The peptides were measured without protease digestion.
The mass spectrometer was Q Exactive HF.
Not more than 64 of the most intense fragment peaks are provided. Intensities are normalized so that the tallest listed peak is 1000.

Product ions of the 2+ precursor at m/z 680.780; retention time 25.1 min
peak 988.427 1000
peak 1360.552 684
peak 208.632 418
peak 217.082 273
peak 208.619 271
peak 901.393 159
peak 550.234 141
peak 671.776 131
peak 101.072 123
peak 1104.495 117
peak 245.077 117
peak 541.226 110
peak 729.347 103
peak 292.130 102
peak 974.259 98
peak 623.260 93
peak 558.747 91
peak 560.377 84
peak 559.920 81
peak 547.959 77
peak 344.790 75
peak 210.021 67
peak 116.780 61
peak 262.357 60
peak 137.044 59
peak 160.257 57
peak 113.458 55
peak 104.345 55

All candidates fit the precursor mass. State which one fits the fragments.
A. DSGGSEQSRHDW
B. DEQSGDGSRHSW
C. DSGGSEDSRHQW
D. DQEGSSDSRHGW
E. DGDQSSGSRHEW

Chosen: B (DEQSGDGSRHSW).

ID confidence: confident
Fragment assignments: 101.07 (Imm-Q), 217.08 (a2), 245.08 (b2), 292.13 (y2), 550.23 (y10-NH3²⁺), 558.75 (y10²⁺), 671.78 (parent-H2O²⁺), 729.35 (y6), 901.39 (y8), 988.43 (y9), 1360.55 (parent)